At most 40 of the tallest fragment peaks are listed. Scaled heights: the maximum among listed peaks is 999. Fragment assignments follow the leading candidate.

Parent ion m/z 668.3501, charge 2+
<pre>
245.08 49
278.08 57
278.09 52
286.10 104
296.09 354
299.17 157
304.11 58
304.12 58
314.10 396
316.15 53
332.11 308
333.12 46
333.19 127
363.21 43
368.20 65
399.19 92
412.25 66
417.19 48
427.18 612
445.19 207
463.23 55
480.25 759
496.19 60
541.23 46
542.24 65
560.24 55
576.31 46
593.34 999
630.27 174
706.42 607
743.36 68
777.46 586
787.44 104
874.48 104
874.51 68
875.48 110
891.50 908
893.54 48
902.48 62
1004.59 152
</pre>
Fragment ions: b2+ (245.08), int(INA) (299.17), a3+ (304.11), b3-H2O+ (314.10), b3+ (332.11), y3+ (333.19), int(INAL) (412.25), a4+ (417.19), b4-H2O+ (427.18), b4+ (445.19), y4-NH3+ (463.23), y4+ (480.25), b5-H2O+ (541.23), y5-NH3+ (576.31), y5+ (593.34), b6+ (630.27), y6+ (706.42), b7+ (743.36), y7+ (777.46), y8-NH3+ (874.48), y8-NH3+ isotope (875.48), y8+ (891.50), y9+ (1004.59)
Potential peptides:
* (+27.99)-ESSINALIFTGR | 85%
PTMs: formylation on the N-terminus | Elemental formula: C58H94N16O20 | Error: +2.0 ppm | Bond coverage: 8 of 11 | Observed mass: 1334.686 Da | Order not shown by the fragments: E1-S2, T10-R12

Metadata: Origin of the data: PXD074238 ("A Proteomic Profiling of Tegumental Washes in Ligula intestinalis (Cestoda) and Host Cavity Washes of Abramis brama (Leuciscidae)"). Experimental condition: extract: PBS wash with protease inhibitors. Cleaved with trypsin. Analysis was carried out on timsTOF Pro.